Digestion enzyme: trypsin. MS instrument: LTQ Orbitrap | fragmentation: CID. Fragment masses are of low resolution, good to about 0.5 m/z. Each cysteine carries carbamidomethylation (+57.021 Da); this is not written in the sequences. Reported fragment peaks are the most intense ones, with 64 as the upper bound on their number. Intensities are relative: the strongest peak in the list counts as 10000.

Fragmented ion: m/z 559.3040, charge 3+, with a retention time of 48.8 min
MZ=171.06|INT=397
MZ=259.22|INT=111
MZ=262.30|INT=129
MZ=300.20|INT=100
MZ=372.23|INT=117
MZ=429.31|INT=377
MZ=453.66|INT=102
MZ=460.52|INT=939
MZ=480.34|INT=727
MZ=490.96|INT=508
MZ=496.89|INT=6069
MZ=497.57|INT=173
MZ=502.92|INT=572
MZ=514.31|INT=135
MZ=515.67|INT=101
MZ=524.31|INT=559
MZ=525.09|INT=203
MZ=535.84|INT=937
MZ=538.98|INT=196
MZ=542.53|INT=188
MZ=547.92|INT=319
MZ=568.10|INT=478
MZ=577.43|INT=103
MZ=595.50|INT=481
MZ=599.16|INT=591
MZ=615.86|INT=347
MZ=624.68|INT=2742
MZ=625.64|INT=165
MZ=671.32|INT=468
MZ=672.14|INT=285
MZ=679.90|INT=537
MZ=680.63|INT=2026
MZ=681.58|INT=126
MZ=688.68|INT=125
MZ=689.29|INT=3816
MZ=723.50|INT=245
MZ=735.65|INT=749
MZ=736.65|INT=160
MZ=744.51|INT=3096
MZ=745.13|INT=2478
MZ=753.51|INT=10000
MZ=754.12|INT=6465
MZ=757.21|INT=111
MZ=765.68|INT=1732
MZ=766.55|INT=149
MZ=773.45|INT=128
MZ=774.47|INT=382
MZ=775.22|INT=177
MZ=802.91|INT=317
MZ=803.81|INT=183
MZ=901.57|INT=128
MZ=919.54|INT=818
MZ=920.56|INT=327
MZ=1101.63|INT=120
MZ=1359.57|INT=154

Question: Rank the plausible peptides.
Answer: AVEEISKPVKDAFDK
Confidence: 99%
Other contenders: none found

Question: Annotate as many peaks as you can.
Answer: y4 (480.34), y5 (595.50), y6 (723.50), y8 (919.54), y8^2+ (460.52), y10^2+ (568.10), y11^2+ (624.68), y12^2+ (689.29), y13^2+ (753.51), y13^3+ (502.92), y14^2+ (802.91), y14^3+ (535.84), b2 (171.06), b3 (300.20), b4 (429.31), b11^2+ (599.16), b14^2+ (765.68), y12-H2O^2+ (679.90), y12-NH3^2+ (680.63), y13-H2O^2+ (744.51), y13-NH3^2+ (745.13), y13-H2O^3+ (496.89), y8 M+1 (920.56)

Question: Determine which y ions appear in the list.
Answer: y4, y5, y6, y8, y10, y11, y12, y13 and y14.